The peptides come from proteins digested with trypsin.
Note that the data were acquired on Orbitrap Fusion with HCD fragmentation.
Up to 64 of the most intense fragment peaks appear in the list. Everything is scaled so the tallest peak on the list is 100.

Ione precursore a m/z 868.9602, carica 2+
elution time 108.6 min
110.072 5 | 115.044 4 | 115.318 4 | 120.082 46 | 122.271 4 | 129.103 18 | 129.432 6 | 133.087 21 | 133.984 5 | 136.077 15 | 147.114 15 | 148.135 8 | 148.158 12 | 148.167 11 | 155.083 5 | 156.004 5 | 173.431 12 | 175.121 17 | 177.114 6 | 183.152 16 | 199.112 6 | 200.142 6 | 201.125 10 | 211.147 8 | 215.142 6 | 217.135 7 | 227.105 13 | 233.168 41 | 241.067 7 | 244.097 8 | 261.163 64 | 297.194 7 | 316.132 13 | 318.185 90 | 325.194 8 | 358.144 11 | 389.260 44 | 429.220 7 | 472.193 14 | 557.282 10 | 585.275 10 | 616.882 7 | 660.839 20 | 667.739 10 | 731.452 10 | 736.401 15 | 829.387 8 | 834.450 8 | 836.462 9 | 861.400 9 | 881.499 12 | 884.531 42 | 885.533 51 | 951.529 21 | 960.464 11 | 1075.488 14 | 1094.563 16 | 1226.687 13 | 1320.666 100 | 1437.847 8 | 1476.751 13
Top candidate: FLGVPEMNIFEVDVK, 0.90
Molecular formula: C81H125N17O23S; Calculated mass: 1735.8855 Da; Backbone bonds with an ion: 6 of 14; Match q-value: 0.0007; Residues the ladder does not order: F1-L2, P5-E6, M7-I9, F10-V14
Fragment matches: 120.082 [immonium F]; 129.103 [y1-H2O]; 147.114 [y1]; 199.112 [internal PE-CO]; 227.105 [internal PE]; 233.168 [a2]; 261.163 [b2]; 318.185 [b3]; 472.193 [internal PEMN]; 585.275 [internal PEMNI]; 660.839 [y11²⁺]; 736.401 [y6]; 1094.563 [y9]; 1320.666 [y11]; 1476.751 [y13]